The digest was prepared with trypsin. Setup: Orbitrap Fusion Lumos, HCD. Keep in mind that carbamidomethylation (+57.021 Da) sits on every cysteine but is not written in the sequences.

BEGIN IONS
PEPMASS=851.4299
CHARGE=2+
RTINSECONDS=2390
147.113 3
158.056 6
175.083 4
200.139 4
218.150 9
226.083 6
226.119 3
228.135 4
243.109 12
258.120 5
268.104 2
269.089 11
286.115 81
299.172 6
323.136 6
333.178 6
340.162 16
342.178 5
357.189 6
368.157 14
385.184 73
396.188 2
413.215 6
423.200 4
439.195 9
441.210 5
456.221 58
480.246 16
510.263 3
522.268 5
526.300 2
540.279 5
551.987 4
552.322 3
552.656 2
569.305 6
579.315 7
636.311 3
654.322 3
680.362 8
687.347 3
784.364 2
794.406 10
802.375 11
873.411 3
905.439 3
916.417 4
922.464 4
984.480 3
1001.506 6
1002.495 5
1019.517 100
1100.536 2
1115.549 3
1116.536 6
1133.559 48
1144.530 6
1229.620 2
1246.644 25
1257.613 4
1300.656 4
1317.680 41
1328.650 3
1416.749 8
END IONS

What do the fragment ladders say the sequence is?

From precursor m/z 851.4299 and charge 2+, the neutral mass comes to 1700.845 Da.

The y series is read from the C-terminus and starts from water plus a proton (19.018):
y1 147.113: +128.095 = K
y2 218.150: +71.037 = A
y3 333.178: +115.028 = D
y4 480.246: +147.068 = F
y5 579.315: +99.069 = V
y6 680.362: +101.047 = T
y7 794.406: +114.044 = N
y8 922.464: +128.058 = Q
y9 1019.517: +97.053 = P
y10 1133.559: +114.042 = N
y11 1246.644: +113.085 = L/I
y12 1317.680: +71.036 = A
y13 1416.749: +99.069 = V
What remains between the final y ion and the whole peptide (MH+)? 285.10 = unidentified residues

b-ion ladder, read starting at the N-terminus, from a single proton (1.007):
b1 158.056: +157.049 = N with the terminal +43.01
b2 286.115: +128.059 = Q
b3 385.184: +99.069 = V
b4 456.221: +71.037 = A
b5 569.305: +113.084 = L/I

For the matched peptide, [+43.0058]-NQVALNPQNTVFDAK, the calculated mass is 1700.848 Da. The ladders do not distinguish L from I.

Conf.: highly likely, 90%
Fragment ions: 147.113: y1, 158.056: b1, 200.139: y2-H2O, 218.150: y2, 226.119: internal PQ, 228.135: internal QV, 243.109: internal QN, 258.120: a2, 268.104: b2-H2O, 269.089: b2-NH3, 286.115: b2, 299.172: internal QVA, 333.178: y3, 340.162: internal NPQ, 357.189: a3, 368.157: b3-NH3, 385.184: b3, 439.195: b4-NH3, 441.210: internal PQNT, 456.221: b4, 480.246: y4, 510.263: y9²⁺, 540.279: internal PQNTV, 569.305: b5, 579.315: y5, 680.362: y6, 687.347: internal PQNTVF, 794.406: y7, 905.439: y8-NH3, 922.464: y8, 1001.506: y9-H2O, 1002.495: y9-NH3, 1019.517: y9, 1115.549: y10-H2O, 1116.536: y10-NH3, 1133.559: y10, 1229.620: y11-NH3, 1246.644: y11, 1300.656: y12-NH3, 1317.680: y12, 1416.749: y13